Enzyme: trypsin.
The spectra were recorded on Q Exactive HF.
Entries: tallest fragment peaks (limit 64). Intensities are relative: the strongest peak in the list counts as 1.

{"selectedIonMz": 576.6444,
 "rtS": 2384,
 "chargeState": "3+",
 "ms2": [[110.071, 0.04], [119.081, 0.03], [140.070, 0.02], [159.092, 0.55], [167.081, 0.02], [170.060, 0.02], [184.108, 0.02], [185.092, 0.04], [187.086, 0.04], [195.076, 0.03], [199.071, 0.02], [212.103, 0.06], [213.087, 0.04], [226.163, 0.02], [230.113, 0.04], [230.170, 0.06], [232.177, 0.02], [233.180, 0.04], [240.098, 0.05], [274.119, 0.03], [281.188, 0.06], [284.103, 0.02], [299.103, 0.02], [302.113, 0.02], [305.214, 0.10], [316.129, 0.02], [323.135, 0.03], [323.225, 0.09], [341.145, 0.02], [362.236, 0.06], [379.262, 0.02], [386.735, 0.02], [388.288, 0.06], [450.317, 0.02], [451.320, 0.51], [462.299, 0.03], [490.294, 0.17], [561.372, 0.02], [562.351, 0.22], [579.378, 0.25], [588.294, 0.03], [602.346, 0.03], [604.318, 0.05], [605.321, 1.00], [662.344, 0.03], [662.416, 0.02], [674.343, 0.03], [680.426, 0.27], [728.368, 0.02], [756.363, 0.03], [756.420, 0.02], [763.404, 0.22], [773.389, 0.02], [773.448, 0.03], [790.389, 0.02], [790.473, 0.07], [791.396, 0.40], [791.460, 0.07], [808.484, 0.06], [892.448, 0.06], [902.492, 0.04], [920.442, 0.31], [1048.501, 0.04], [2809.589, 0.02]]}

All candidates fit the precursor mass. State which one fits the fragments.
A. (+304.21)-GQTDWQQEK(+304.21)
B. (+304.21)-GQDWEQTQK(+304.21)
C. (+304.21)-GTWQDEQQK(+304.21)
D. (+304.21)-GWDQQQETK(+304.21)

B, that is, (+304.21)-GQDWEQTQK(+304.21). Matched b and y ions stand at 5 for A, 11 for B, 5 for C and 4 for D.

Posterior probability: 99%
Matched peaks: immonium W (159.092), QT-H2O internal (212.103), y1 2+ (226.163), QT internal (230.113), DW-CO internal (274.119), DW internal (302.113), cleaved tag (305.214), WE internal (316.129), b1 (362.236), y1 (451.320), a2 (462.299), b2 (490.294), y2-NH3 (562.351), y2 (579.378), b3-NH3 (588.294), b3 (605.321), y3-H2O (662.416), y3 (680.426), a4 (763.404), b4-H2O (773.389), y4-H2O (790.473), b4 (791.396), y4-NH3 (791.460), y4 (808.484), a5 (892.448), b5 (920.442), b6 (1048.501)